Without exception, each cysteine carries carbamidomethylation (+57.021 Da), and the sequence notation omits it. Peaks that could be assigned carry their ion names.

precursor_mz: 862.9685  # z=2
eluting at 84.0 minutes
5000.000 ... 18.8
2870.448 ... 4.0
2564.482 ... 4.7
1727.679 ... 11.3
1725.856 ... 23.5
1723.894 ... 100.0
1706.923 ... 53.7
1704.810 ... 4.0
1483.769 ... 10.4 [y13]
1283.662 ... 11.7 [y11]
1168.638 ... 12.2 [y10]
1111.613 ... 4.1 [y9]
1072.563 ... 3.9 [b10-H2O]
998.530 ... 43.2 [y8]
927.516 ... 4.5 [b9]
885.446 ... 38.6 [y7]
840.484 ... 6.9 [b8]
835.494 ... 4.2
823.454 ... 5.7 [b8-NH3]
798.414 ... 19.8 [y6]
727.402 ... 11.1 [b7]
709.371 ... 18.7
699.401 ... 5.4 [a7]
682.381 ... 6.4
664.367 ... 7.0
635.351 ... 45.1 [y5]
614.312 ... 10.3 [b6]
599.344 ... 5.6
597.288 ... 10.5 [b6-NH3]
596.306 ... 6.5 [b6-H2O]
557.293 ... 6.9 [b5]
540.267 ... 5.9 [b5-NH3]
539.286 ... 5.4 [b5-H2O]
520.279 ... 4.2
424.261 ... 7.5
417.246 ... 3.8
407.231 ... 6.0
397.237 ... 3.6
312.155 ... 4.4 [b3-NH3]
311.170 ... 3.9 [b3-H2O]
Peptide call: QLSIDGIISYPYSLR
Match confidence: 99%
Monoisotopic mass: 1723.9145 Da
Backbone bonds with an ion: 8 of 14
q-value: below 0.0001
Precursor neutral mass: 1723.922 Da
Order not shown by the fragments: Q1-L2, S3-I4, P11-R15

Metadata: Biological source: Adineta vaga. Experimental condition: material: whole animal soluble protein extract. The peptides result from digestion with trypsin. The mass spectrometer was timsTOF Pro.